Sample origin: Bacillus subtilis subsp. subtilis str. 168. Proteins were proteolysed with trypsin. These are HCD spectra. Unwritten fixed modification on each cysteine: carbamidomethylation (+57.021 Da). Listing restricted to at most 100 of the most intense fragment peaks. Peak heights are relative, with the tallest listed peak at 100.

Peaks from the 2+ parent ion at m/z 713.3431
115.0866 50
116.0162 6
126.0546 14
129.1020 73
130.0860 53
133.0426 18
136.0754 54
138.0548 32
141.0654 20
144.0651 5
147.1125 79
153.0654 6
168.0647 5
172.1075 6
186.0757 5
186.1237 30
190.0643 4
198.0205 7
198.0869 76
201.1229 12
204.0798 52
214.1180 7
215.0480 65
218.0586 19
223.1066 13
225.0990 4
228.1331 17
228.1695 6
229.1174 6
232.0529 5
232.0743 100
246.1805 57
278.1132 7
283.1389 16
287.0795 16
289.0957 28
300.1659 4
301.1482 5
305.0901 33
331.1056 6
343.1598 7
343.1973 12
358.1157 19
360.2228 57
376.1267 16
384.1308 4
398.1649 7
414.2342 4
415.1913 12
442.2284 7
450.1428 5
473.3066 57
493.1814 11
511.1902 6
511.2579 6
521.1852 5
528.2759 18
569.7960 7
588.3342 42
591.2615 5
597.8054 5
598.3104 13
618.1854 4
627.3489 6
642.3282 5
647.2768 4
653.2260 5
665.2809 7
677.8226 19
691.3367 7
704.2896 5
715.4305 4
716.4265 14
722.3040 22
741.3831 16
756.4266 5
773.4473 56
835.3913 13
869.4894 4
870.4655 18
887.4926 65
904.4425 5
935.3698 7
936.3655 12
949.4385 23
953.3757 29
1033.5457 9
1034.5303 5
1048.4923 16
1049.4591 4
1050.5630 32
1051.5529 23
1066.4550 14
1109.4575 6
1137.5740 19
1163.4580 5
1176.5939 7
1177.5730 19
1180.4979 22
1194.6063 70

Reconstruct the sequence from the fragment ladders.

Charge 2+ and m/z 713.3431 put the neutral mass of the precursor at 1424.672 Da.

y series (read from the C-terminus; start 19.018, water plus a proton):
y1 147.1125: +128.0947 = K
y2 246.1805: +99.0680 = V
y3 360.2228: +114.0423 = N
y4 473.3066: +113.0838 = L/I
y5 588.3342: +115.0276 = D
y6 716.4265: +128.0923 = K
y7 773.4473: +57.0208 = G
y8 887.4926: +114.0453 = N
y9 1050.5630: +163.0704 = Y
y11 1194.6063: +144.0433 = a gap, perhaps G + S
What is left from the last y ion to MH+: 231.07 = a gap, perhaps A + C(+57.02)

Starting from a proton (1.007), the b series reads from the N-terminus:
b2 232.0743: +231.0670 = a gap, perhaps A + C(+57.02)
b3 289.0957: +57.0214 = G
b4 376.1267: +87.0310 = S
b6 653.2260: +277.0993 = a gap, perhaps N + Y
b ion 953.3757: +300.1497 = a gap that this step does not resolve
b ion 1066.4550: +113.0793 = L/I
b ion 1180.4979: +114.0429 = N
Delta (MH+ - H2O - last b): 227.17 = a gap, perhaps K + V

What the steps support is <231.0670>GSYNGKDLNVK; they leave the rest open. Each L may be isoleucine.

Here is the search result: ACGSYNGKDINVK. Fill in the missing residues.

Gap 231.0670 -> AC[+57.0215] (231.068)
Total: 1424.672 Da calculated, 1424.672 Da from the precursor.

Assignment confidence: 99%
Labelled peaks: 147.1125 (y1); 246.1805 (y2); 360.2228 (y3); 473.3066 (y4); 588.3342 (y5); 716.4265 (y6); 773.4473 (y7); 887.4926 (y8); 1050.5630 (y9); 1194.6063 (y11); 597.8054 (y11++); 677.8226 (y12++); 232.0743 (b2); 289.0957 (b3); 376.1267 (b4); 653.2260 (b6); 953.3757 (b9); 1066.4550 (b10); 1180.4979 (b11); 129.1020 (y1-H2O); 130.0860 (y1-NH3); 228.1695 (y2-H2O); 343.1973 (y3-NH3); 756.4266 (y7-NH3); 870.4655 (y8-NH3); 1176.5939 (y11-H2O); 1177.5730 (y11-NH3); 358.1157 (b4-H2O); 935.3698 (b9-H2O); 204.0798 (a2); 186.1237 (GK internal); 190.0643 (CG-CO internal); 201.1229 (DI-CO internal); 214.1180 (NV internal); 218.0586 (CG internal); 228.1331 (IN internal); 229.1174 (DI internal); 278.1132 (YN internal); 287.0795 (CGS-H2O internal); 300.1659 (NGK internal); 301.1482 (GKD internal); 305.0901 (CGS internal); 343.1598 (DIN internal); 414.2342 (GKDI internal); 415.1913 (NGKD internal); 442.2284 (DINV internal); 133.0426 (imm. C(cam)); 136.0754 (imm. Y)